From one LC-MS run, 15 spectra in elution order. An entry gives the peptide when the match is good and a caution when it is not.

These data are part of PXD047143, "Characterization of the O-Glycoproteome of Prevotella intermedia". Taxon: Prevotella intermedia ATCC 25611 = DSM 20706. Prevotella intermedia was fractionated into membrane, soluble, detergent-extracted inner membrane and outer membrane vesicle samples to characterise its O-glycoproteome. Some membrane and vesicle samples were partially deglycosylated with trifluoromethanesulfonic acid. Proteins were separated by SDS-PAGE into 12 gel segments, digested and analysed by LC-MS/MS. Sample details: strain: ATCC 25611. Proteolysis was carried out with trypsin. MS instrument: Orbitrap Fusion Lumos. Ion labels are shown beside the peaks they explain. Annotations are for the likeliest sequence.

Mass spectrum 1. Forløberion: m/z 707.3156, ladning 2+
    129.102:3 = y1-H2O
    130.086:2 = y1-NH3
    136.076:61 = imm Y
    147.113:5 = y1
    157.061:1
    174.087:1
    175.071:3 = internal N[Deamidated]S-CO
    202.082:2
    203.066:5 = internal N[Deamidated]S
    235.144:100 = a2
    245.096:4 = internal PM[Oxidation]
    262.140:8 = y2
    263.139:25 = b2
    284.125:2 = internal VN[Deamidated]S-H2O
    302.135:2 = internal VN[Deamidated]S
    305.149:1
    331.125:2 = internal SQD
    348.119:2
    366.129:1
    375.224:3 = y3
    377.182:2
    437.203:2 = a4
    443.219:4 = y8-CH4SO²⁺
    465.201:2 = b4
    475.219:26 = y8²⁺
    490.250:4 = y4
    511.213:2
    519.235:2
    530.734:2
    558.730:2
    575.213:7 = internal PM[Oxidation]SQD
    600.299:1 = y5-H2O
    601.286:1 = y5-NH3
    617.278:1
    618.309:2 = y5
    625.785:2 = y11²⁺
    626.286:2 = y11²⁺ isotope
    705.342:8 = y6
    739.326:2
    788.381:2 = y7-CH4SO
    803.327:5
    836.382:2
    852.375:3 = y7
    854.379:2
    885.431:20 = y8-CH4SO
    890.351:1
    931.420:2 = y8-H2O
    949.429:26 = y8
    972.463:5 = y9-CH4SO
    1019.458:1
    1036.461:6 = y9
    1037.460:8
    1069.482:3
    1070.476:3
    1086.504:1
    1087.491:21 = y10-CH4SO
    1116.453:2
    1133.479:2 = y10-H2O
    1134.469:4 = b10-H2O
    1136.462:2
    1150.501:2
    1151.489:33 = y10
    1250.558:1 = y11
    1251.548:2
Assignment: YVN[Deamidated]SPM[Oxidation]SQDIDK, 85% / other, 15%

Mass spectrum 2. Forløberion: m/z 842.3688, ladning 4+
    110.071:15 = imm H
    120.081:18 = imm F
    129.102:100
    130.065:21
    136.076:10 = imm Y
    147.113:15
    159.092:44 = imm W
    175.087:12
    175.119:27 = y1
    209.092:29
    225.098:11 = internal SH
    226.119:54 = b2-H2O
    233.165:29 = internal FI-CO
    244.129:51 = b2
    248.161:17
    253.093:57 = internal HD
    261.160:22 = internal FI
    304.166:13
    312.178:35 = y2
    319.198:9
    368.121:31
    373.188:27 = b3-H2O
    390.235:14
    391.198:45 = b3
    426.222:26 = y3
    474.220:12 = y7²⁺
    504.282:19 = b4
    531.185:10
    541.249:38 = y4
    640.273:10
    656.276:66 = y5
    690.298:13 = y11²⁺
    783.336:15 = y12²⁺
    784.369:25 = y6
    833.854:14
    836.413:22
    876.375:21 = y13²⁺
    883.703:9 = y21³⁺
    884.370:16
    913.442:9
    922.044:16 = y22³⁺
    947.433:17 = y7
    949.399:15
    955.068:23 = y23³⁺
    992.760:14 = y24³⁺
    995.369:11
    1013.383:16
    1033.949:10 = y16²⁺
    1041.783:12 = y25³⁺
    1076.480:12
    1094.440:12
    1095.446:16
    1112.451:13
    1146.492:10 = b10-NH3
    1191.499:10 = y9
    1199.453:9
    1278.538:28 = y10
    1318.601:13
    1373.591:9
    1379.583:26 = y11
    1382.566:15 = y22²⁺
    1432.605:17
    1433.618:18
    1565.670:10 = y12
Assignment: DKFIVDDENSHDTVWWTSDEYKN[Deamidated]DNHR, 98%

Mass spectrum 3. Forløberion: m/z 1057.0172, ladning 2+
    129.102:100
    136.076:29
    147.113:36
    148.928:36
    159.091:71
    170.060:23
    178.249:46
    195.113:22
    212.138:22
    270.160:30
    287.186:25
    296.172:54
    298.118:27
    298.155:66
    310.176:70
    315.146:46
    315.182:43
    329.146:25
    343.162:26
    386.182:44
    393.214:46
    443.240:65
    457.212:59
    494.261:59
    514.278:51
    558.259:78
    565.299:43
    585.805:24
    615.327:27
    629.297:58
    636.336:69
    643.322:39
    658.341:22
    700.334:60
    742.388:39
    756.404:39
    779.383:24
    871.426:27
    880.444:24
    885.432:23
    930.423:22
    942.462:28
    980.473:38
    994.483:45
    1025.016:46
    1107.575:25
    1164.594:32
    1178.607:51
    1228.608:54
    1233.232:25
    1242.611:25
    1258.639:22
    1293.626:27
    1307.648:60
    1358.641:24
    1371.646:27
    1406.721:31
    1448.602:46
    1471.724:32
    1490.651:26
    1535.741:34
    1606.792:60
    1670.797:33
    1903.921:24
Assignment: none found

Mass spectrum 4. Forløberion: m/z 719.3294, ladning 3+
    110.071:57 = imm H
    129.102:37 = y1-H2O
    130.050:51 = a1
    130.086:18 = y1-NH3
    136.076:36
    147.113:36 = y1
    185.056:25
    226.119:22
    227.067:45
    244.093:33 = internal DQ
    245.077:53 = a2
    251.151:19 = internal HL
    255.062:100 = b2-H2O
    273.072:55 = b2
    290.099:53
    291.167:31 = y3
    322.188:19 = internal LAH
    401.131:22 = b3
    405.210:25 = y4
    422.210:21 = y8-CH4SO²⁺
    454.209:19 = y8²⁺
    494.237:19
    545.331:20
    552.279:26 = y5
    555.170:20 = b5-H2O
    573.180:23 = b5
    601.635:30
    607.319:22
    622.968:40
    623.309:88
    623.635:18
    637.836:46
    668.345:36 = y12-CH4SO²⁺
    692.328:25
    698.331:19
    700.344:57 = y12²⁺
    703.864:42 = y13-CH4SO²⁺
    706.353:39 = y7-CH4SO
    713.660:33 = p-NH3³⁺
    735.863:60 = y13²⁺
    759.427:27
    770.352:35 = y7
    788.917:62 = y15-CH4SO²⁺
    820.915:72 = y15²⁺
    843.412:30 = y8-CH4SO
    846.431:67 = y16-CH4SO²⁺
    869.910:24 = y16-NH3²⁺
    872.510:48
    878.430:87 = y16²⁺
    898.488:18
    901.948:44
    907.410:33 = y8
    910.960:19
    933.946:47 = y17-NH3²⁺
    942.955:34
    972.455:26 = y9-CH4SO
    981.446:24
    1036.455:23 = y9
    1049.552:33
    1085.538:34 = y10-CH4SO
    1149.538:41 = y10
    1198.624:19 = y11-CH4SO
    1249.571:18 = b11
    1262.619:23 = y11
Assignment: [Acetyl]-DDQDGLAHLLEHM[Oxidation]AFNGSK, 75% / other, 25%

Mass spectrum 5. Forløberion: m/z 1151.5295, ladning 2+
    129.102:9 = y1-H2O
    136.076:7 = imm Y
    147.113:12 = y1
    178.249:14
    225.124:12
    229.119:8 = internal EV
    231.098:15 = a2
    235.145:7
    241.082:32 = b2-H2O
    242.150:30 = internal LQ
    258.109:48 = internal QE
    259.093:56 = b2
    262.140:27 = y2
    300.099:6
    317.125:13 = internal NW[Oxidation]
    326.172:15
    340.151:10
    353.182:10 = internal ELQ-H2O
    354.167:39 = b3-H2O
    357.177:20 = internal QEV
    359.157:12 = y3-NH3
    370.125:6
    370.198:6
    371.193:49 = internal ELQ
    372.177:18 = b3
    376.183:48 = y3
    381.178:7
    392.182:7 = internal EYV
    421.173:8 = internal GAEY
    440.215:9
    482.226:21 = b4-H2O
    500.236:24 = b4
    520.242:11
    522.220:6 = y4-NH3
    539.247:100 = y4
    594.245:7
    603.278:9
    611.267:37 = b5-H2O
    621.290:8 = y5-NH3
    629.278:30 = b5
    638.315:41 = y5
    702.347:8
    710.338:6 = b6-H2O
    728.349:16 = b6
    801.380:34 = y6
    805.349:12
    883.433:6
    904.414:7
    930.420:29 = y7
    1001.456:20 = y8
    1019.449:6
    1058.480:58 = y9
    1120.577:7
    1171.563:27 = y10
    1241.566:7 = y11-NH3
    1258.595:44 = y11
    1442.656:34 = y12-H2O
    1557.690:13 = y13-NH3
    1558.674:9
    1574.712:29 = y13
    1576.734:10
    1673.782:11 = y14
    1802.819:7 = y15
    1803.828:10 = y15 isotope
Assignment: EELQEVNW[Oxidation]SLGAEYVYNDK, 75% / other, 25%

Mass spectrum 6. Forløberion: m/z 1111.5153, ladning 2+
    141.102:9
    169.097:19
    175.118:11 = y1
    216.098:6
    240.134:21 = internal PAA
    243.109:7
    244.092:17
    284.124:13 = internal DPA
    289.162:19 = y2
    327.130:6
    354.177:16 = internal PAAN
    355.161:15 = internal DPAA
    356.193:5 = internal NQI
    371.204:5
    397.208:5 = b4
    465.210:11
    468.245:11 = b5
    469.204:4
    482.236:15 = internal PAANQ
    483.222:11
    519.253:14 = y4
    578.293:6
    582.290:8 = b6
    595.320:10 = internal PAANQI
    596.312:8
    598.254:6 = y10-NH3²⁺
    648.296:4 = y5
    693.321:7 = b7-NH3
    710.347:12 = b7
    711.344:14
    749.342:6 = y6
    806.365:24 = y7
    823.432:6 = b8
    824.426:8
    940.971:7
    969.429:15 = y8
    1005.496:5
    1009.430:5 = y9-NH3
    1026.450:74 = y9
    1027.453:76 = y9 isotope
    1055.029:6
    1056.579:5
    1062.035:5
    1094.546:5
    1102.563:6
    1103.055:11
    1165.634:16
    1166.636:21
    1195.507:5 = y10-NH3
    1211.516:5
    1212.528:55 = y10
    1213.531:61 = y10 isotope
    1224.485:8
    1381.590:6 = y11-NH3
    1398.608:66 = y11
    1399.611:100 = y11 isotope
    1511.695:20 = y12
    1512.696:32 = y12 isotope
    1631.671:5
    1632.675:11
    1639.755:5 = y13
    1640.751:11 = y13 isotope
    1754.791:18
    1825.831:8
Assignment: IDPAANQIWWGYGTETENR as its M+1 isotope, 70% / IDPAANQ[Deamidated]IWWGYGTETENR, 15% / IDPAAN[Deamidated]QIWWGYGTETENR, 5%

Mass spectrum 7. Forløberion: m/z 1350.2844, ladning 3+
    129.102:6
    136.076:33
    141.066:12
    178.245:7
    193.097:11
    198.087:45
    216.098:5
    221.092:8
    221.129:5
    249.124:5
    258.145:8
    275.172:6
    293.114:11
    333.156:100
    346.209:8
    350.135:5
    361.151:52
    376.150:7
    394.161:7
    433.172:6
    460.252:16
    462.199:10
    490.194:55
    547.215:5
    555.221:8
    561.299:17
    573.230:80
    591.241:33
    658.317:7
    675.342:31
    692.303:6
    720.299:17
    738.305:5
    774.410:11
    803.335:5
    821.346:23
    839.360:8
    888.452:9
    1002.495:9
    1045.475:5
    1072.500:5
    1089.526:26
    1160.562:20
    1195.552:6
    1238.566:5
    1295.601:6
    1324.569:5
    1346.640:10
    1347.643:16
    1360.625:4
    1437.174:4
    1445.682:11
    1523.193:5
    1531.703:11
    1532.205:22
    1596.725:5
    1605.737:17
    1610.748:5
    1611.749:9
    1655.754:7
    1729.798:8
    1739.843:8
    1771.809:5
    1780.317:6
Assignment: unknown

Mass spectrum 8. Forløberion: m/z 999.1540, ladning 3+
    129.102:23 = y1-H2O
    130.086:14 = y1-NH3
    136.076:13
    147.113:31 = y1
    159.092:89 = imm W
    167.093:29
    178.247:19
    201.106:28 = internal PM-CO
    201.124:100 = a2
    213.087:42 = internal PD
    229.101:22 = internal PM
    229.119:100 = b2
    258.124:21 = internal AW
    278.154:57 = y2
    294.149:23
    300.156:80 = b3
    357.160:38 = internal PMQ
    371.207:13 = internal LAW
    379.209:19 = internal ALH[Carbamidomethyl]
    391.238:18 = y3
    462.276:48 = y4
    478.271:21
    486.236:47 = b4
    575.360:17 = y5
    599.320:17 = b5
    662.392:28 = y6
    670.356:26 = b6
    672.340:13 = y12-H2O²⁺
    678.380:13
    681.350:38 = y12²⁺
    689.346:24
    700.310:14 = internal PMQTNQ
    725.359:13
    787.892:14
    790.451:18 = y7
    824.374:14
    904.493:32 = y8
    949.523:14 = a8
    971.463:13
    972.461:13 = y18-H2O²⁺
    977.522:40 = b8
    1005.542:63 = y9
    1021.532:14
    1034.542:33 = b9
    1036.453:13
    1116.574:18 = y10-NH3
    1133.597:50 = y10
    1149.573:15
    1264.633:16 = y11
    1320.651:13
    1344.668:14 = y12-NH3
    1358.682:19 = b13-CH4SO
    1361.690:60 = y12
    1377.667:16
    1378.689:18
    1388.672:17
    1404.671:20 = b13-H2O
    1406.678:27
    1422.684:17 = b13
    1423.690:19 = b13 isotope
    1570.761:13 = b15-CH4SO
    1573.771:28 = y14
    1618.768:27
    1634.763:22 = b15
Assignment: DLAWIALH[Carbamidomethyl]GPM[Oxidation]GSPDPMQTNQSIAIMK, 70% / other, 30%

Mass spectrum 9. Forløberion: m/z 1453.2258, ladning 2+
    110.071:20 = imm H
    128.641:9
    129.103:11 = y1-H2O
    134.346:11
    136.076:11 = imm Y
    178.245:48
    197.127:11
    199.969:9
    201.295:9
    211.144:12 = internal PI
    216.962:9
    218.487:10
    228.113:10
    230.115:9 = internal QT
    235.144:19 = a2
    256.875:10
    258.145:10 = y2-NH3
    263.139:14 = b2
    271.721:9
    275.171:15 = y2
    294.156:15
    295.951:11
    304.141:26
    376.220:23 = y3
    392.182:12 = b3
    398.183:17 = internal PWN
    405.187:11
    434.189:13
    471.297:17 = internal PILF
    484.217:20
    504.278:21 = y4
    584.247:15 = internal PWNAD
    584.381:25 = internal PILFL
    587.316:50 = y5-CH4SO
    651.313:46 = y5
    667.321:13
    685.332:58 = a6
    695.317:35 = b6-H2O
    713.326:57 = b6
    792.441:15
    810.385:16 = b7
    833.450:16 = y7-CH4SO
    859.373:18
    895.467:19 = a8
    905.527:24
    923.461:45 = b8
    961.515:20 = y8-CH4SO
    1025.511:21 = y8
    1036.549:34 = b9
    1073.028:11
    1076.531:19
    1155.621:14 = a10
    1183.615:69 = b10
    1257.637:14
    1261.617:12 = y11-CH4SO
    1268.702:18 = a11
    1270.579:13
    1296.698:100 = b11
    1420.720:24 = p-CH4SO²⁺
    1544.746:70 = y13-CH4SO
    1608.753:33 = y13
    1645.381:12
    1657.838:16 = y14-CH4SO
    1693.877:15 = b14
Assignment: YVEPSHPILFLPWNADQFVM[Oxidation]QTQK as its M+1 isotope, 99%

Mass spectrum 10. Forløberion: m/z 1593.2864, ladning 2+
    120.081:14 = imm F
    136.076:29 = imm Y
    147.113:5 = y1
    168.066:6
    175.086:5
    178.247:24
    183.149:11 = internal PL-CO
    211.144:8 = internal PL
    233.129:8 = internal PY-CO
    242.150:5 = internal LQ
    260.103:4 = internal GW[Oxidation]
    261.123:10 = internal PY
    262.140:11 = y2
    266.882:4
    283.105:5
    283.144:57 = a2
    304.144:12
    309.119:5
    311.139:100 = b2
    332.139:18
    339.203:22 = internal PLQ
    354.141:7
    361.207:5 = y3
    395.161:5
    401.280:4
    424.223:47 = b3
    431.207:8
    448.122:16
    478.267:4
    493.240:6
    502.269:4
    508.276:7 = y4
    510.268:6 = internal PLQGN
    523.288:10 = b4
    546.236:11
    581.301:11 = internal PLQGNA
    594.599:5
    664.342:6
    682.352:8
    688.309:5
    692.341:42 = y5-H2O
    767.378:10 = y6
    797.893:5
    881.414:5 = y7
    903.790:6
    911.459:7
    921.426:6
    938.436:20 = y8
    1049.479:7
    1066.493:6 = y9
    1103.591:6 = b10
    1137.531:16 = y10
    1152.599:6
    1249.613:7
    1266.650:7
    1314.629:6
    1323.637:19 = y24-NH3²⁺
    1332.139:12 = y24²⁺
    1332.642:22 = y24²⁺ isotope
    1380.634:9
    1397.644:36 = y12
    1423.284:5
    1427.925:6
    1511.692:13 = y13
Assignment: YFIVPLQGNATTQLQNPYAQGNGW[Oxidation]FVDK, 75% / other, 25%

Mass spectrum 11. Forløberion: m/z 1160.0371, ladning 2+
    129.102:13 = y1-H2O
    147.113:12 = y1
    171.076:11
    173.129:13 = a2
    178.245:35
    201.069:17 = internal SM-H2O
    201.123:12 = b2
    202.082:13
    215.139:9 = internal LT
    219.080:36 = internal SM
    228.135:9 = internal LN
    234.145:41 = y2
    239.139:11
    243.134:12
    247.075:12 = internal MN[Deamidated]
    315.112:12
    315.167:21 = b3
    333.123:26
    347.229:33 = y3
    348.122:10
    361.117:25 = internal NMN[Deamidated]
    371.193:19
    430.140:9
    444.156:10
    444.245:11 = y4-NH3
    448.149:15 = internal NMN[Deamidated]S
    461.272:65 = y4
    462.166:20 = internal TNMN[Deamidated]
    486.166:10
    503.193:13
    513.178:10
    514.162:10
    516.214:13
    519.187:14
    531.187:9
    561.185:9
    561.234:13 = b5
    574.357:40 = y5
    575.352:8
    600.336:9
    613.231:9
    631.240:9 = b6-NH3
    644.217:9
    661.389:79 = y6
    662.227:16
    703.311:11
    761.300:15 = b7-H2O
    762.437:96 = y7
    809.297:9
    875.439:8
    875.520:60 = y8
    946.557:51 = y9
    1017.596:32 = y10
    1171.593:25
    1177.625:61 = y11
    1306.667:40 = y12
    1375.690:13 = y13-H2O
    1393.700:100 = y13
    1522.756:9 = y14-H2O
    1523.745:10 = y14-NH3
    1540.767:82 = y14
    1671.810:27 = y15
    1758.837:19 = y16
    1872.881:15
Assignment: VTNMN[Deamidated]SMFSEC[Carbamidomethyl]AALTSLNLSK, 35% / VTN[Deamidated]MNSMFSEC[Carbamidomethyl]AALTSLNLSK, 35% / other, 30%
The fragments leave the site open.

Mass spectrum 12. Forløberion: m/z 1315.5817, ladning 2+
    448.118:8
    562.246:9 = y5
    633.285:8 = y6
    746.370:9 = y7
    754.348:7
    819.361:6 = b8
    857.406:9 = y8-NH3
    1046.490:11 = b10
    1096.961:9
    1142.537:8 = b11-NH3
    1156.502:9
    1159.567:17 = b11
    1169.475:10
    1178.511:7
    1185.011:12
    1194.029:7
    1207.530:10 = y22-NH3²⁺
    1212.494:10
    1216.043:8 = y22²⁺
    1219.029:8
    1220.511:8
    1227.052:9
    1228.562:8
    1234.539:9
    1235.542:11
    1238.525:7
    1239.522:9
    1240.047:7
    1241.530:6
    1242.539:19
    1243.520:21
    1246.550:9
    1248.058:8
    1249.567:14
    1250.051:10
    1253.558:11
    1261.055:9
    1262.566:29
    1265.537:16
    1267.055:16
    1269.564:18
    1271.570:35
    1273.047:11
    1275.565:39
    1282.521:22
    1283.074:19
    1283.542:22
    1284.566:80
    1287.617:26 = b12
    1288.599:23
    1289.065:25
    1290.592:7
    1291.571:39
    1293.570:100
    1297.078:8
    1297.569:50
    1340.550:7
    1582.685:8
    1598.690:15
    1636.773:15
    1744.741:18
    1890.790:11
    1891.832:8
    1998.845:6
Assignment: AQNYAEAANLLQSTLDQLAGNDEK plus an iron(III) ion in place of three protons (+52.911 Da), site not determined, 40% / other, 60%

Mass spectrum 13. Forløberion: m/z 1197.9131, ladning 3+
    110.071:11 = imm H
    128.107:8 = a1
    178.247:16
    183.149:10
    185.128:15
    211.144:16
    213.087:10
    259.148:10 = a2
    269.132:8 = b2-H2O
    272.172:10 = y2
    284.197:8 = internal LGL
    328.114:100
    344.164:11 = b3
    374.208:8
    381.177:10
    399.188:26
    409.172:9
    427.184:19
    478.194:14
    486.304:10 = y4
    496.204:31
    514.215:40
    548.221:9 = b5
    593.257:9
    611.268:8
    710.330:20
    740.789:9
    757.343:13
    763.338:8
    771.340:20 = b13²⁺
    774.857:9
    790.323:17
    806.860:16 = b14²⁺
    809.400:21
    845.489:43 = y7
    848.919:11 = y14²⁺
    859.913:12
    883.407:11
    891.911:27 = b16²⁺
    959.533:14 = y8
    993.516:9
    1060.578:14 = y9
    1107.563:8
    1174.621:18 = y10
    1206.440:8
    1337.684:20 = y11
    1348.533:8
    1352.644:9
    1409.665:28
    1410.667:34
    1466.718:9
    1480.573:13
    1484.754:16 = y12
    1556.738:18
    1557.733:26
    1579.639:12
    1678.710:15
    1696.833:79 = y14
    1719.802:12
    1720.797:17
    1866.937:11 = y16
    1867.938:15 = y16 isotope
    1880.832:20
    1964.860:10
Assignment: [Acetyl]-LMGM[Oxidation]GIFC[Carbamidomethyl]HELGHALGLPDFYNTNPYVTLPR, 80% / other, 20%

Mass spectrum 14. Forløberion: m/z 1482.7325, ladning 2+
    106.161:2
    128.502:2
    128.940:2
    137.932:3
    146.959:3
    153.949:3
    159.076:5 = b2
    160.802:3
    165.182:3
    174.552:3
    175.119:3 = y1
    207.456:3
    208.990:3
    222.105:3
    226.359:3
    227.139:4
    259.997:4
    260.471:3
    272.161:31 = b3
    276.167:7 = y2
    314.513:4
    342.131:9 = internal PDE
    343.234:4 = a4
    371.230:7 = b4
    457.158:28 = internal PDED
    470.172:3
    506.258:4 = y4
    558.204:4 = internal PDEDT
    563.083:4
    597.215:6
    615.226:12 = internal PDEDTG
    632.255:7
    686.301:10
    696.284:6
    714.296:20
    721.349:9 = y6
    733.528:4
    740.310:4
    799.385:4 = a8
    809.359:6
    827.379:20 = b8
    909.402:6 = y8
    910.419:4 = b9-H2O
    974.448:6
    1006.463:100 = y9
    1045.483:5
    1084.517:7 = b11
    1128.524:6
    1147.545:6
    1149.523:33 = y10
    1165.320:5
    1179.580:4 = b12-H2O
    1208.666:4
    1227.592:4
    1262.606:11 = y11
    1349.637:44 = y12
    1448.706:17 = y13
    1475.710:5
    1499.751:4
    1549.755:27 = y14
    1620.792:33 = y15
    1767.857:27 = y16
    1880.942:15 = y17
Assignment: TGLVPDEDTGVLFATVSLE[Methyl]PGMSQTETR, 90%

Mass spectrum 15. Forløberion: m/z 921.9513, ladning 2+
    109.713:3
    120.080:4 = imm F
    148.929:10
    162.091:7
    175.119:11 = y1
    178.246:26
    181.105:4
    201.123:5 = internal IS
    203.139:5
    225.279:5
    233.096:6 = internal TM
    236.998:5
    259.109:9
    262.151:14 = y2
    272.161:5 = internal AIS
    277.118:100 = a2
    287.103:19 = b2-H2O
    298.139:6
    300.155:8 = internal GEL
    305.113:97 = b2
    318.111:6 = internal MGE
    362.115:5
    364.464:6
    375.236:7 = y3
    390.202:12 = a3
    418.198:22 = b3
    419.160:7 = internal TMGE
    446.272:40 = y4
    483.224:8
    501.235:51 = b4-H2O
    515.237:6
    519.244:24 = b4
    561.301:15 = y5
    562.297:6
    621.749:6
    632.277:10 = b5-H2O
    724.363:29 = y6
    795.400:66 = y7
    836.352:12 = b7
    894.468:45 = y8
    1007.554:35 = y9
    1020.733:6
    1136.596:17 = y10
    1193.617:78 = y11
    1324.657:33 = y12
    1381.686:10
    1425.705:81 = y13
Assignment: [Acetyl]-DFITMGELVAYDAISR, 85% / other, 15%